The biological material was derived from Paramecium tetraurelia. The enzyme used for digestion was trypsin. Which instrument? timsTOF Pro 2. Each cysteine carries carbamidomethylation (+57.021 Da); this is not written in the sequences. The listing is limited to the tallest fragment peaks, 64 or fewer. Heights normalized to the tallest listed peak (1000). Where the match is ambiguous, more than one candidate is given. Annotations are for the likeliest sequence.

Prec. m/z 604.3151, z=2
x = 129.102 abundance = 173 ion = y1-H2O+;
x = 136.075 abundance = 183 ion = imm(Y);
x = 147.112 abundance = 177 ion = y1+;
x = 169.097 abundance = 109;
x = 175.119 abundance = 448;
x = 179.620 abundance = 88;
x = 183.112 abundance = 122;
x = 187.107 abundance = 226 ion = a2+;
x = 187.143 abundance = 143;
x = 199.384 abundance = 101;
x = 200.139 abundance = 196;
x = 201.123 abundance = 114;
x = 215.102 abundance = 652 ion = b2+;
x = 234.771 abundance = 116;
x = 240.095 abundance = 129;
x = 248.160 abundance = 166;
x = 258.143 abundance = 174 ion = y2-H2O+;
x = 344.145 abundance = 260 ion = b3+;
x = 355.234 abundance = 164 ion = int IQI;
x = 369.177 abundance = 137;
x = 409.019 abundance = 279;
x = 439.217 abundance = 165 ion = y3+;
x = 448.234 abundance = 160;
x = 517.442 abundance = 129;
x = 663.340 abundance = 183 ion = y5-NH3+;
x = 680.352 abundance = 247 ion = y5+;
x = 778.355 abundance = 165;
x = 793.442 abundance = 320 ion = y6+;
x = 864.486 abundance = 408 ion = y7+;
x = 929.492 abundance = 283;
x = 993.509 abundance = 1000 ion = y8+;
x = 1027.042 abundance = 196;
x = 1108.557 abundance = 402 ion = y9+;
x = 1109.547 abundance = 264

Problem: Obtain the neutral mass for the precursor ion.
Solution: 1206.616 Da, calculated as (m/z − 1.00728) × 2.

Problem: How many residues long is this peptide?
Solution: Residues: 10.

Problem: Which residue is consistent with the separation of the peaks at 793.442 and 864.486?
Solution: Difference 71.044, in line with alanine (A) (residue mass 71.037).

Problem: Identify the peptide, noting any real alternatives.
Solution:
1. VDEAIQIYEK	0.99